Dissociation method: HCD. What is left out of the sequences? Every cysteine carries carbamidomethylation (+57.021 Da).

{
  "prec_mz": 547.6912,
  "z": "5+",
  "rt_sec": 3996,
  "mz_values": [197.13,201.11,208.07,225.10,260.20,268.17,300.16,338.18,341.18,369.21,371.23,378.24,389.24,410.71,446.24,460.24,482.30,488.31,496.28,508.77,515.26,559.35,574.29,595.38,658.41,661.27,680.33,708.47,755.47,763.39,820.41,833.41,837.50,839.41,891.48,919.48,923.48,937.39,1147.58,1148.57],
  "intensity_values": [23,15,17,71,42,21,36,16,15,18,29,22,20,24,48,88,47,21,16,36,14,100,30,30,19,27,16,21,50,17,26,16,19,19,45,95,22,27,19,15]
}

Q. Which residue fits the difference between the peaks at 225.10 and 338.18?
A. The residue mass of leucine or isoleucine (L/I) is 113.08, which matches the gap of 113.08.

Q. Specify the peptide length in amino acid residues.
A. The peptide has 25 residues.

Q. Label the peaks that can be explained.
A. 260.20 y2 +LK, 389.24 y3 +E, 488.31 y4 +V, 559.35 y5 +A, 658.41 y6 +V, 755.47 y7 +P, 378.24 y7(2+), 225.10 b2 +SH, 338.18 b3 +L, 763.39 b7, 820.41 b8 +G, 410.71 b8(2+), 919.48 b9 +V, 460.24 b9(2+), 508.77 b10(2+) +P, 1147.58 b11 +M, 574.29 b11(2+), 680.33 b13(2+) +PD, 371.23 y3-H2O, 891.48 a9, 197.13 internal VP, 268.17 internal PVA, 300.16 internal AVE, 341.18 internal PDK, 496.28 internal PVAVE

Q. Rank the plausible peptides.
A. SHLGRPDGVPMPDKYSLEPVAVELK
Match confidence: 0.99

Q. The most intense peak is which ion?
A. mz=559.35; ion=y5; description=the last 5 residues (AVELK), charge 1+